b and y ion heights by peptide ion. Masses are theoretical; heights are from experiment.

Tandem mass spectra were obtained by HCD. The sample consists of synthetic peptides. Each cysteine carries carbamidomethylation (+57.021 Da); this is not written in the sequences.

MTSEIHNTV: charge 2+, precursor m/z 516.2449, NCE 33
110.0706 44 immonium H
118.0863 9 y1
219.1339 13 y2
233.0954 60 b2
333.1768 6 y3
449.1701 3 b4
470.2358 100 y4
583.3198 33 y5
699.3130 4 b6
712.3624 16 y6
799.3945 96 y7
813.3560 5 b7
900.4421 68 y8

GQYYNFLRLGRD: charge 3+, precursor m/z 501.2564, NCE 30
186.0873 19 b2
349.1506 1 b3
365.2219 2 y6^2
438.7561 5 y7^2
460.2514 2 y4
495.7776 19 y8^2
577.3093 40 y9^2
578.3009 10 b9^2
658.8409 100 y10^2

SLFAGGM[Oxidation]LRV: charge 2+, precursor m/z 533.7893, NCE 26
201.1234 46 b2
274.1874 3 y2
324.6785 2 y6^2
348.1918 35 b3
360.1971 6 y7^2
387.2714 3 y3
419.2289 8 b4
433.7313 57 y8^2
475.2498 1 b9^2
476.2504 2 b5
490.2733 2 y9^2
534.3068 5 y4
591.3283 12 y5
648.3497 100 y6
719.3868 81 y7
866.4553 67 y8

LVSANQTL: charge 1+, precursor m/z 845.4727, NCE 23
475.2511 35 y4
485.2718 29 b5
613.3304 83 b6
633.3203 89 y6
714.3781 100 b7

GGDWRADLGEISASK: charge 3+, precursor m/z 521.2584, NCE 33
115.0502 29 b2
147.1128 29 y1
230.0771 12 b3
234.1448 51 y2
253.1527 7 y5^2
286.6324 5 b5^2
305.1819 30 y3
379.6645 7 b7^2
392.2140 99 y4
402.7267 3 y8^2
505.2980 74 y5
572.2576 13 b5
573.8093 20 y11^2
634.3406 36 y6
643.2947 10 b6
666.8489 55 y12^2
691.3621 100 y7
724.3624 45 y13^2
752.8732 4 y14^2
758.3217 77 b7
804.4462 14 y8
871.4057 19 b8
919.4731 4 y9
928.4272 25 b9
1057.4697 28 b10

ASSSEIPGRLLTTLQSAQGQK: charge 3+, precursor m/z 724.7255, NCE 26
147.1128 7 y1
159.0764 2 b2
332.1928 4 y3
443.2249 2 b9^2
460.2514 3 y4
462.1831 8 b5
499.7669 2 b10^2
531.2885 4 y5
556.3090 3 b11^2
575.2672 6 b6
618.3206 10 y6
722.4175 3 y13^2
729.3414 4 b8
746.3792 12 y7
750.9283 2 y14^2
799.4547 100 y15^2
855.9967 25 y16^2
859.4632 5 y8
885.4424 2 b9
920.5180 8 y17^2
960.5109 5 y9
964.0340 15 y18^2
998.5266 4 b10
1007.5500 21 y19^2
1051.0660 4 y20^2
1061.5586 5 y10
1111.6106 2 b11
1212.6583 2 b12
1426.7900 2 b14

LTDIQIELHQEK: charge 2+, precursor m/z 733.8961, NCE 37
147.1128 10 y1
215.1390 29 b2
276.1554 8 y2
330.1660 100 b3
404.2140 32 y3
443.2500 10 b4
541.2729 78 y4
571.3086 10 b5
626.8303 2 y10^2
654.3569 41 y5
677.3541 2 y11^2
684.3926 2 b6
783.3995 48 y6
813.4352 3 b7
896.4836 55 y7
1024.5422 29 y8
1137.6262 13 y9
1252.6532 15 y10
1353.7009 4 y11